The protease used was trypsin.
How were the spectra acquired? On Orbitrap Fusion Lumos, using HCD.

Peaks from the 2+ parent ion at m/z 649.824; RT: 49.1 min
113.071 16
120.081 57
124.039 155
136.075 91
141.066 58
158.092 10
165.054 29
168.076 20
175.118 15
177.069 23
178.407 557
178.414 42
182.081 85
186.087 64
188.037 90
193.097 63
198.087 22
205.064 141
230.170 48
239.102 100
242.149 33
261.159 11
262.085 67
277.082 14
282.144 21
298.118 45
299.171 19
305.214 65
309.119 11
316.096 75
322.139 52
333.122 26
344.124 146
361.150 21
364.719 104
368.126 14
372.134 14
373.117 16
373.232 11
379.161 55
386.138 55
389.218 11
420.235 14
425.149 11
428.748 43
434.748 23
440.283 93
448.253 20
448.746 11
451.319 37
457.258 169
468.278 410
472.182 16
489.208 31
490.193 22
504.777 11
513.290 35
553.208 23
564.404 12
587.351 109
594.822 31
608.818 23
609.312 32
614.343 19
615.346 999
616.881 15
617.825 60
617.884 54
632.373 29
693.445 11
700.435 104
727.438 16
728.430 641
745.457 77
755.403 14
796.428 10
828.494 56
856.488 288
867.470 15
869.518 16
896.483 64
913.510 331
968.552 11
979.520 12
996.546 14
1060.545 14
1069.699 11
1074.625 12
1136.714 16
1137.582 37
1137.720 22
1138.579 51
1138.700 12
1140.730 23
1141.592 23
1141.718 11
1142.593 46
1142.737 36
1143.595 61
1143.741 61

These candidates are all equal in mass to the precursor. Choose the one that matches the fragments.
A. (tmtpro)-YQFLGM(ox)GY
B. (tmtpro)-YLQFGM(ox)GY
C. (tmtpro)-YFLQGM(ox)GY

C
b and y ions with a match: 7 for A, 7 for B and 9 for C.

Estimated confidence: 0.99
Fragment annotation: {"182.08": "y(1)", "239.10": "y(2)", "386.14": "y(3)", "468.28": "b(1)", "615.35": "b(2)", "728.43": "b(3)", "856.49": "b(4)", "913.51": "b(5)", "1060.55": "b(6)", "322.14": "y(3)-CH4SO", "368.13": "y(3)-H2O", "379.16": "y(4)-CH4SO", "425.15": "y(4)-H2O", "896.48": "b(5)-NH3", "996.55": "b(6)-CH4SO", "440.28": "a(1)", "587.35": "a(2)", "700.44": "a(3)", "828.49": "a(4)", "617.83": "precursor-CH4SO²⁺", "158.09": "internal-QG-CO", "177.07": "internal-GM(ox)-CO", "186.09": "internal-QG", "205.06": "internal-GM(ox)", "242.15": "internal-LQ", "261.16": "internal-FL", "262.09": "internal-GM(ox)G", "299.17": "internal-LQG", "333.12": "internal-QGM(ox)", "389.22": "internal-FLQ", "120.08": "imm F", "136.08": "imm Y", "305.21": "whole tag"}